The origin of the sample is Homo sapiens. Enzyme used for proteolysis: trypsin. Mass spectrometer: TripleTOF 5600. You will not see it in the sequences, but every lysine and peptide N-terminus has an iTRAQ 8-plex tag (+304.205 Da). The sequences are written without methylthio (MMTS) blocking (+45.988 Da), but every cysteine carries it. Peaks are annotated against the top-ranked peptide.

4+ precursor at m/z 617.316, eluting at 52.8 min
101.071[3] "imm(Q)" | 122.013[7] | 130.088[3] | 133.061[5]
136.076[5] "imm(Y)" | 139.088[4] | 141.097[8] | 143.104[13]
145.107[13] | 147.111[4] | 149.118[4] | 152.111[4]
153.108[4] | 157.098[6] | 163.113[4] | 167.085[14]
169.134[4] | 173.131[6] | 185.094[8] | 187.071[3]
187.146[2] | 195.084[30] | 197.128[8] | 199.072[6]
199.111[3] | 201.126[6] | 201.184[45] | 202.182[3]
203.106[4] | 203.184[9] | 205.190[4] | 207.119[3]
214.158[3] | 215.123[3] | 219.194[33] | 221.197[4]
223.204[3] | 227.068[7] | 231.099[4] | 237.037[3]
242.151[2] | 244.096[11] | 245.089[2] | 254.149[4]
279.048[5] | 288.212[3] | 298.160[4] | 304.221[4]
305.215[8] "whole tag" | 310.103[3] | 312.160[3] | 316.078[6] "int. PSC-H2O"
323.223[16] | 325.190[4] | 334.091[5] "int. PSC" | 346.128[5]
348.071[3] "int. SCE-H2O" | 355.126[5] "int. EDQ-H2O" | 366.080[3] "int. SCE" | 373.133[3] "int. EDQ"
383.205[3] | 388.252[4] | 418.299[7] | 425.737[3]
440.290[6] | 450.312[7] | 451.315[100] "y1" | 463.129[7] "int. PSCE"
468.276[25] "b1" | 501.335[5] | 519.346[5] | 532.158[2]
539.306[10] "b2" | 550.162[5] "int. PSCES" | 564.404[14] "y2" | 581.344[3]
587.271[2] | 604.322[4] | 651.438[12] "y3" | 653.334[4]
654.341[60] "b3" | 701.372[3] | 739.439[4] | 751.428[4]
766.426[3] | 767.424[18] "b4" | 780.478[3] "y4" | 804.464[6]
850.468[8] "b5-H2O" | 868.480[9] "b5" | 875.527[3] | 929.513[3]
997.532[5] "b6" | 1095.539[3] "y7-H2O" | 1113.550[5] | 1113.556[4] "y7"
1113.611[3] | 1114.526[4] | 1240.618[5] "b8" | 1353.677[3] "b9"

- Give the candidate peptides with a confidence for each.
  YADLTEDQLPSCESLK
Estimated confidence: 99%

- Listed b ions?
  b1, b2, b3, b4, b5, b6, b8 and b9.

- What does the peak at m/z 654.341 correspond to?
  m/z: 654.341 | Ion: b3 | Description: the first 3 residues (YAD), charge 1+

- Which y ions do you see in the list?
  y1, y2, y3, y4 and y7.